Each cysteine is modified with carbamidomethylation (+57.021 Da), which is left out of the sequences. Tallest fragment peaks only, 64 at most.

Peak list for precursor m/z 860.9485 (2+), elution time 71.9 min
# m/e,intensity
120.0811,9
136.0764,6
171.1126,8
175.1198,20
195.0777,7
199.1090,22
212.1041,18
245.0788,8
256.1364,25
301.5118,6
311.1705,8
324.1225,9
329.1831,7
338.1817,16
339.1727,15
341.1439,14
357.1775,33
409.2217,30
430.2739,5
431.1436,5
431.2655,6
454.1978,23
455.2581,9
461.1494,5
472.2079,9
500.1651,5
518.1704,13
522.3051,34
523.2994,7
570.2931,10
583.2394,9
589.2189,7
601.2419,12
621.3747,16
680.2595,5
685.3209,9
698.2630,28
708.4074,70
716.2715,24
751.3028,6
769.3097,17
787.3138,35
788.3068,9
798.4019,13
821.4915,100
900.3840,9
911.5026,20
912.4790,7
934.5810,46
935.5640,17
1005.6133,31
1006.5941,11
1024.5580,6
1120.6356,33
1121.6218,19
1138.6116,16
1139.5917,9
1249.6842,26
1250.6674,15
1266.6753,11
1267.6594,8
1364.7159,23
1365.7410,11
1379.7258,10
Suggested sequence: [+27.9949]-GLGTDEDAIISVLAYR (confidence 0.85)
Mods: formylation on the N-terminus
Molecular formula: C75H121N19O27
Error: +8.4 ppm
Matched intensity: 65%
Cleavages seen: 13 of 15
Protein: Annexin A4 (ANXA4, P09525)
Position in protein: 29-44
Taxon: Homo sapiens
Annotation: 821.4915 = y7; 708.4074 = y6; 934.5810 = y8; 787.3138 = b8; 522.3051 = y4; 357.1775 = b4; 1120.6356 = y10; 1005.6133 = y9; 409.2217 = y3; 698.2630 = b7-H2O; 1249.6842 = y11; 716.2715 = b7; 1364.7159 = y12; 454.1978 = b5-H2O; 199.1090 = b2; 175.1198 = y1; 769.3097 = b8-H2O; 621.3747 = y5; 338.1817 = y2; 339.1727 = b4-H2O; 601.2419 = b6; 472.2079 = b5; 583.2394 = b6-H2O; 171.1126 = a2; 245.0788 = int. DE; 329.1831 = a4; 136.0764 = Y immonium; 431.1436 = int. DEDA

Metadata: Origin (species): Homo sapiens. Conditions of this sample: material: kidney biopsy, formalin-fixed paraffin-embedded; clinical group: focal segmental glomerulosclerosis (children). The protease here was trypsin. Mass spectrometer: Q Exactive HF. Fragmentation method: HCD.